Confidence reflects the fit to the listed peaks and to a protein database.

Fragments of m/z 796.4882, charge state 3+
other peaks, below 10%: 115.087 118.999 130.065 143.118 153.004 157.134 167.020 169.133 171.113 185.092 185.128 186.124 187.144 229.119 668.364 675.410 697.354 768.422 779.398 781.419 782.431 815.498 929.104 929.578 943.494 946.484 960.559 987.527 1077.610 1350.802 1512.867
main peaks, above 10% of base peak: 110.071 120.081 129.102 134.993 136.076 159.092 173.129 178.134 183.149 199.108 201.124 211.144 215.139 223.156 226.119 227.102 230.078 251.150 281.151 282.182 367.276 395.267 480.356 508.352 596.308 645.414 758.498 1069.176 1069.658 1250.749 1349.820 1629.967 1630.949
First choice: HLPLALLPQTLLDQKVKVVYV
Est. probability: 90%
PTMs: none
Molecular formula: C114H191N27O28
Calculated mass: 2386.4352 Da
Share of listed intensity explained: 44%
Backbone bonds with an ion: 4 of 20
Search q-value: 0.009
Order taken from the database: H1-L2, P3-L6, P8-V19, Y20-V21
Marked peaks:
110.071 Imm-H
136.076 Imm-Y
223.156 a2
251.150 b2
281.151 y2
282.182 int PLA
395.267 int LPLA
508.352 int PLALL
645.414 b6
668.364 int PQTLLD
758.498 b7
815.498 y14²⁺
1069.176 y19²⁺
1629.967 y14

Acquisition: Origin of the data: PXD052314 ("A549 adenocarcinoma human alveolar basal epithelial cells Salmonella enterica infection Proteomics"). The study covers Escherichia coli and Homo sapiens. Sample conditions: strain: A549; material: cells. No protease digestion was performed before the peptides were measured. Mass spectrometer: Orbitrap Exploris 480. Fragmentation method: HCD.